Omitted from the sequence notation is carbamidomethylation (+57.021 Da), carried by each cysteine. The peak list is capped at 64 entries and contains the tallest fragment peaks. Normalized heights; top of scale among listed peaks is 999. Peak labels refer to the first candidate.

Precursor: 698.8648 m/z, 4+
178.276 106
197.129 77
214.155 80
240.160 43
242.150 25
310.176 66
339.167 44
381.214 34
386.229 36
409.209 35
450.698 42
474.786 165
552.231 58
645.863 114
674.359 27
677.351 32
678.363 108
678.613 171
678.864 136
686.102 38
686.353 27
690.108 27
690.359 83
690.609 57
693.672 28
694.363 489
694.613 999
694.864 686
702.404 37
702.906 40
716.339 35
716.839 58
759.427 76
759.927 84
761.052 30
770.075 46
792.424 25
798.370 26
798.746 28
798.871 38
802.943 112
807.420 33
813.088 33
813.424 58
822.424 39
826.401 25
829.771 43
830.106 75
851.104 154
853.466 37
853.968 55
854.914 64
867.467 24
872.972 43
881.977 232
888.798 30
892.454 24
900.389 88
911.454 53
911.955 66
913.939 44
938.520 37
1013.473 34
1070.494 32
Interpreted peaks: {"y2": 310.176, "y3": 381.214, "y8^2+": 474.786, "y11^2+": 645.863, "y12^2+": 702.404, "y13^2+": 759.427, "y14^2+": 802.943, "y15^2+": 853.466, "y16^2+": 881.977, "y17^2+": 938.520, "y20^3+": 770.075, "y21^3+": 813.088, "y22^3+": 851.104, "y23^3+": 888.798, "b2": 242.150, "y16-18^2+": 872.972, "b3-17": 339.167, "b7-17": 900.389, "b7-17^2+": 450.698, "b8-17": 1013.473, "b9-17": 1070.494, "b16-18^2+": 913.939, "a2": 214.155, "precursor-18^4+": 694.363, "precursor-17^4+": 694.613, "precursor-17^4+ iso1": 694.864, "y12^2+ iso1": 702.906, "y13^2+ iso1": 759.927, "y21^3+ iso1": 813.424, "y15^2+ iso1": 853.968}
Candidate: QLNEM(+15.99)RELGTSNLNLDARNLLAYK
Reliability: high
Formula: C118H198N36O40S | Theoretical neutral mass: 2791.4287 Da | Explained intensity: 69% | Backbone bonds with an ion: 14 of 23 | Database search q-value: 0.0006 | From protein: DNA replication licensing factor MCM4 (MCM4, P30665) | Protein positions: 229-252 | Precursor neutral mass: 2791.430 Da

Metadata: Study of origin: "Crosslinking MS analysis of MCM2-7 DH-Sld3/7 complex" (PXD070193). Material from Saccharomyces cerevisiae was analysed. Sample conditions: run type: fraction series; material: purified MCM2-7 double hexamer-Sld3/Sld7 protein complex; treatment: BS3 crosslinking; dose: 5 mM BS3; extract: tryptic peptides, size exclusion enriched crosslinked peptides; fraction: SEC fraction 8. The protease used was trypsin. Acquisition instrument: Orbitrap Fusion Lumos.